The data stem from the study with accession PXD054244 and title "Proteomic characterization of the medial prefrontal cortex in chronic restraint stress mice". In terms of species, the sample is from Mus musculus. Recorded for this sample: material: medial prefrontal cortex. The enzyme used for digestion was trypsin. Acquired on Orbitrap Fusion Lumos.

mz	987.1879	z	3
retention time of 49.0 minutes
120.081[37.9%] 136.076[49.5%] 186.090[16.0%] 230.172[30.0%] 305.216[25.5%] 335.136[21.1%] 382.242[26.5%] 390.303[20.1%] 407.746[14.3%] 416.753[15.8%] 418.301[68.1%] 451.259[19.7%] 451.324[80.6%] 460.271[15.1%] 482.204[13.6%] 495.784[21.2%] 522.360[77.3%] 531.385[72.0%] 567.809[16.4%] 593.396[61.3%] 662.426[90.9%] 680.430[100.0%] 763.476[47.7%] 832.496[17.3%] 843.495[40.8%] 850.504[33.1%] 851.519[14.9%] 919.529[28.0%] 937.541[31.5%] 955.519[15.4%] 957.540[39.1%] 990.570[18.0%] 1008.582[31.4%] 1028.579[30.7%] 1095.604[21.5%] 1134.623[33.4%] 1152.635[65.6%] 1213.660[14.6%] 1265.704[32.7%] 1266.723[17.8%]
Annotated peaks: 451.324 [y1 +K[+304.2071]]; 522.360 [y2 +A]; 593.396 [y3 +A]; 680.430 [y4 +S]; 843.495 [y5 +Y]; 957.540 [y6 +N]; 1028.579 [y7 +A]; 1213.660 [y9 +GQ]; 418.301 [b1 +[+304.2071]-I]; 531.385 [b2 +L]; 662.426 [b3 +M]; 763.476 [b4 +T]; 850.504 [b5 +S]; 937.541 [b6 +S]; 1008.582 [b7 +A]; 1095.604 [b8 +S]; 1152.635 [b9 +G]; 1265.704 [b10 +I]; 832.496 [b5-18]; 919.529 [b6-18]; 990.570 [b7-18]; 1134.623 [b9-18]; 390.303 [a1]; 186.090 [int GQ]; 335.136 [int YGN]; 482.204 [int YGNF]; 120.081 [imm. F]; 136.076 [imm. Y]; 305.216 [whole tag]
Shortlist:
1. [+304.2071]-ILMTSSASGIYGNFGQANYSAAK[+304.2071] (very strong)
Mass error: +0.4 ppm | Matched intensity: 85% | Neutral mass: 2958.542 Da | Order not fixed by the main ion series: Y11-F14, G15-Q16